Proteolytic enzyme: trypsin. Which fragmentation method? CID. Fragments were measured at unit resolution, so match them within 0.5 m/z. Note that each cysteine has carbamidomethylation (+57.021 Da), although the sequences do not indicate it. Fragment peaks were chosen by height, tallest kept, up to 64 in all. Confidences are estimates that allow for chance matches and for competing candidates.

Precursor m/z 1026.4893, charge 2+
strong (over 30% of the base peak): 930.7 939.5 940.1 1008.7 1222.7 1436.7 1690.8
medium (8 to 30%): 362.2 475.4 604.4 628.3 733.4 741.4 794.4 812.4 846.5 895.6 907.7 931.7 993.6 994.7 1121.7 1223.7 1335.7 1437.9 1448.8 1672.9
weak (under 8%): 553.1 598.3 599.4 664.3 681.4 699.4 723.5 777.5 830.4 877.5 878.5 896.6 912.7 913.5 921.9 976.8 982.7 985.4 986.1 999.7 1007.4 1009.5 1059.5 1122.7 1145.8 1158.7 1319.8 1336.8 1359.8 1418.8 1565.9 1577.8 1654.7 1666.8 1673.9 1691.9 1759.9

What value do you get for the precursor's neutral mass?
2050.964 Da, which is the difference m/z − 1.00728 multiplied by 2.

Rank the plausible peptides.
SSPNTETLTQM[+15.9949]IEEISQK
Match probability: 99%
Runners-up: none

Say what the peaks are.
* 362.2 = y3
* 475.4 = y4
* 604.4 = y5
* 733.4 = y6
* 846.5 = y7
* 993.6 = y8
* 1121.7 = y9
* 1222.7 = y10
* 1335.7 = y11
* 1436.7 = y12
* 1565.9 = y13
* 1666.8 = y14
* 939.5 = y16²⁺
* 830.4 = b8
* 1059.5 = b10
* 1319.8 = b12
* 1448.8 = b13
* 1577.8 = b14
* 1690.8 = b15
* 1418.8 = y12-H2O
* 930.7 = y16-H2O²⁺
* 598.3 = b6-H2O
* 599.4 = b6-NH3
* 699.4 = b7-H2O
* 812.4 = b8-H2O
* 913.5 = b9-H2O
* 1672.9 = b15-H2O
* 1759.9 = b16-H2O
* 994.7 = y8+i
* 1122.7 = y9+i
* 1223.7 = y10+i
* 1336.8 = y11+i
* 1437.9 = y12+i
* 1691.9 = b15+i

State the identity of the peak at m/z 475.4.
m/z 475.4, ion y4, the last 4 residues (ISQK), charge 1+.

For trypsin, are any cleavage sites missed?
Missed sites: 0.

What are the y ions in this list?
y3, y4, y5, y6, y7, y8, y9, y10, y11, y12, y13, y14 and y16.

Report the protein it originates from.
UPF0435 protein YfkK (yfkK, O35019), residues 2 to 19.